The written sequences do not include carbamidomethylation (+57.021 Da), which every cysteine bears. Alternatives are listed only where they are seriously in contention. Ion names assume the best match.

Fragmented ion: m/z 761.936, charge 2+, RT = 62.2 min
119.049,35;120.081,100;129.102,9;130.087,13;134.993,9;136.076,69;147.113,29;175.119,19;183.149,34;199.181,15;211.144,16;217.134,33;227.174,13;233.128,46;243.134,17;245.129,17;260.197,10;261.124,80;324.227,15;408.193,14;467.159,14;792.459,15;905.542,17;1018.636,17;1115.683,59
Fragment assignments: y1 = 147.113; y2 = 260.197; y7 = 792.459; y8 = 905.542; y9 = 1018.636; y10 = 1115.683; b2 = 261.124; b3 = 408.193; y1-H2O = 129.102; y1-NH3 = 130.087; a2 = 233.128; internal PI-CO = 183.149; internal IL-CO = 199.181; internal PI = 211.144; internal PF-CO = 217.134; internal IL = 227.174; internal PF = 245.129; internal PIL = 324.227; imm(F) = 120.081; imm(Y) = 136.076
Proposed peptides:
  YPFPILINSAFLK (99%)
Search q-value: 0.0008
Protein's organism: Mus musculus

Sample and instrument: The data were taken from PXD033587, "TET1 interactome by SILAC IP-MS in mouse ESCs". The sample under study is from Mus musculus. Sample conditions: material: embryonic stem cells; silac mix: Tet1 FLAG IP (light) vs empty vector IP (heavy). The peptides result from digestion with trypsin. The mass spectrometer used was LTQ Orbitrap Velos, with HCD as the fragmentation method.